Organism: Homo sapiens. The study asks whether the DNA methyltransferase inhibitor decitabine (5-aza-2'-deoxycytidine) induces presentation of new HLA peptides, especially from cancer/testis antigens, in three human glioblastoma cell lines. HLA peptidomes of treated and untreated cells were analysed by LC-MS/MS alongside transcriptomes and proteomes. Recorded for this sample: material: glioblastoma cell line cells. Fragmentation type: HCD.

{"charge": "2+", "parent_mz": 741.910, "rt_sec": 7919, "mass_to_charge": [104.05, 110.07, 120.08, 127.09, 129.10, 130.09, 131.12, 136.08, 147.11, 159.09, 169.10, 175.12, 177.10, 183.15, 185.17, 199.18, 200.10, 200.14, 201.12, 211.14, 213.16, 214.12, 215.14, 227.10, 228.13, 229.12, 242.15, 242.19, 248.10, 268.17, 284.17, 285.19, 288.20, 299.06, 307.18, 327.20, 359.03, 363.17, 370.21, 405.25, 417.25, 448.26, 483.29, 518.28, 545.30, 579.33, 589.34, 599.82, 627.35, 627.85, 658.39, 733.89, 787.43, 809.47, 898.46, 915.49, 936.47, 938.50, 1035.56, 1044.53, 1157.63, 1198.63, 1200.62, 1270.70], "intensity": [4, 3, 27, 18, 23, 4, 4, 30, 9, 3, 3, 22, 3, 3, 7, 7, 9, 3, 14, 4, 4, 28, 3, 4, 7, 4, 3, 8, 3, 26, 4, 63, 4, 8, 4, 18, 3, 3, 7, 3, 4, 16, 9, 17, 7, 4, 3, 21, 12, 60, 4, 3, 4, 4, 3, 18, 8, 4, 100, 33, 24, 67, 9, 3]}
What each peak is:
120.08,immonium F
129.10,a1
136.08,immonium Y
175.12,y1
227.10,internal PE
268.17,b2-NH3
285.19,b2
288.20,y2
448.26,b3
518.28,y8(2+)
545.30,b4
599.82,y9(2+)
809.47,y6
938.50,y7
1035.56,y8
1198.63,y9
Top candidate: (carb)-IKYPENFFLLR [98%]
Calculated monoisotopic mass: 1481.8031 Da | Intensity explained: 52% | Bond coverage: 6 of 10 | Measured neutral mass: 1481.805 Da | Residues whose order the peaks leave open: I1-K2, N6-L9